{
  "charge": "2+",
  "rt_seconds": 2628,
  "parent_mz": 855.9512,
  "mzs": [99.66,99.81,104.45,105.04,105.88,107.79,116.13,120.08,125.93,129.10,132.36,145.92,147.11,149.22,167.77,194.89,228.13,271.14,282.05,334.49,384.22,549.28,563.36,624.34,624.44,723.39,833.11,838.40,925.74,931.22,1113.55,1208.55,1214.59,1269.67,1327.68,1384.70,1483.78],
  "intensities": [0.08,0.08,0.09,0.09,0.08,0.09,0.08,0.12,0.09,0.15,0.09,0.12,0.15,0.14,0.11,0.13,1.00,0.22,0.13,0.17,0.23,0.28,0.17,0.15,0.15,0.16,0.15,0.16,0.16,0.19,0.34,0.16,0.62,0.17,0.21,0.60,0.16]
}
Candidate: INVGLTFNERW(ox)FAK (prob. 0.70); alternatively another sequence or form (prob. 0.30)
Explained peaks: 147.11 -> y1, 723.39 -> y5, 1113.55 -> y8, 1214.59 -> y9, 1327.68 -> y10, 1384.70 -> y11, 1483.78 -> y12, 228.13 -> b2, 384.22 -> b4, 129.10 -> y1-H2O, 549.28 -> y4-H2O, 271.14 -> int(NVG), 120.08 -> imm. F

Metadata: Organism(s): Prevotella intermedia ATCC 25611 = DSM 20706. The sample: strain: ATCC 25611. The peptides result from digestion with trypsin. Mass spectrometer used: Orbitrap Fusion Lumos.